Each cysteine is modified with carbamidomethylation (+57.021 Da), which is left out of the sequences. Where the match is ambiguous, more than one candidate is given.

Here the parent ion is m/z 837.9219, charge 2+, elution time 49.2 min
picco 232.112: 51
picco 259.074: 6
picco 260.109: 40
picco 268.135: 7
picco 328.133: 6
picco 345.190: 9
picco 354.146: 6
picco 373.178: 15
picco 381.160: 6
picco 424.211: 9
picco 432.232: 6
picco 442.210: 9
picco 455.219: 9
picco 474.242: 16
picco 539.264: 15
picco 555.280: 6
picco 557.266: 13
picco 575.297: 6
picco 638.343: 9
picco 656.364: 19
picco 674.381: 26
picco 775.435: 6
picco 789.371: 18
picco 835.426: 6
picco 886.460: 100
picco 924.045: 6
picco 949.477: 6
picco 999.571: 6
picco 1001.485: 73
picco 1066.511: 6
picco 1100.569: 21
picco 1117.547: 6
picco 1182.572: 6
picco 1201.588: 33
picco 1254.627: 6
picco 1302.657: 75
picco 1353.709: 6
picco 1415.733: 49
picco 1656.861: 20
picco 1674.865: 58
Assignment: CVLTTVDPDTGIIDR
P(correct): 0.99
Mods: only the fixed ones | Formula: C70H119N19O26S | Calculated monoisotopic mass: 1673.8294 Da | Error: -0.1 ppm | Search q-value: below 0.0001 | Source protein: Mitochondrial amidoxime reducing component 2 (Mtarc2, Q922Q1) | Measured neutral mass: 1673.829 Da
Fragment ions:
- 674.381: y6
- 886.460: y8
- 1001.485: y9
- 1100.569: y10
- 1201.588: y11
- 1302.657: y12
- 1415.733: y13
- 260.109: b2
- 474.242: b4
- 575.297: b5
- 789.371: b7
- 656.364: y6-H2O
- 557.266: b5-H2O
- 1254.627: b12-H2O
- 232.112: a2
- 345.190: a3

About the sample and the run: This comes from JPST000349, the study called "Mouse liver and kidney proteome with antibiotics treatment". Species sampled: Mus musculus. Enzymatic digestion was performed using trypsin. Measured on TripleTOF 5600.